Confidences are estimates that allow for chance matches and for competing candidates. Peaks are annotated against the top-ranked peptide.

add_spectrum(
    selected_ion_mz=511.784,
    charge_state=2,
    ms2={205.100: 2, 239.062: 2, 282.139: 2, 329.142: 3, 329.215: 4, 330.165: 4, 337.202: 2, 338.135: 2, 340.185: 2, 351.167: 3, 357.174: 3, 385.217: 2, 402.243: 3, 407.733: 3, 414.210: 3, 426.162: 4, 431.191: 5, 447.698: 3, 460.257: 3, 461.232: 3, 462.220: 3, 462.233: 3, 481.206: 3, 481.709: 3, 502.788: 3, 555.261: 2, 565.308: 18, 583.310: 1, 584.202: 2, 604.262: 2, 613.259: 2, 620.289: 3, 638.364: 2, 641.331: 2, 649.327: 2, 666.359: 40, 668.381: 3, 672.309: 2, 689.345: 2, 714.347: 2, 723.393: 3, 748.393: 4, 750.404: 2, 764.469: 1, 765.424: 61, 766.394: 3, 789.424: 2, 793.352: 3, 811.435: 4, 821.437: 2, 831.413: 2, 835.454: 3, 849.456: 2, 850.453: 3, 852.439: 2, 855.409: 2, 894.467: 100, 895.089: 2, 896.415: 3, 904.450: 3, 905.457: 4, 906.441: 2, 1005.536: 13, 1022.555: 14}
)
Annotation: 402.243 (y3), 565.308 (y4), 666.359 (y5), 765.424 (y6), 894.467 (y7), 385.217 (y3-NH3), 649.327 (y5-NH3), 748.393 (y6-NH3), 340.185 (b3-NH3), 329.215 (a3), 1022.555 (precursor), 330.165 (internal-EVT)
Candidates, best first: {"KEVTYQVR": "secure, 99%"}
Mods: none; Monoisotopic mass: 1021.5556 Da; Cleavages seen: 5 of 7; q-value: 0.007; Protein: Beta-mannosidase (Manba, Q8K2I4); Residues: 434-441; Organism: Mus musculus; Residues the ladder does not order: Q6-R8

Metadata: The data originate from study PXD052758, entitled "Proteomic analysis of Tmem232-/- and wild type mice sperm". The sample is from Mus musculus. Conditions of this sample: material: sperm from caudal epididymis; time: 8 weeks old; multiplexed genotypes: Tmem232 knockout and wild type. The peptides result from digestion with trypsin. Source instrument: timsTOF Pro. Fragment m/z values are singly charged equivalents where a charge could be assigned, and as recorded otherwise.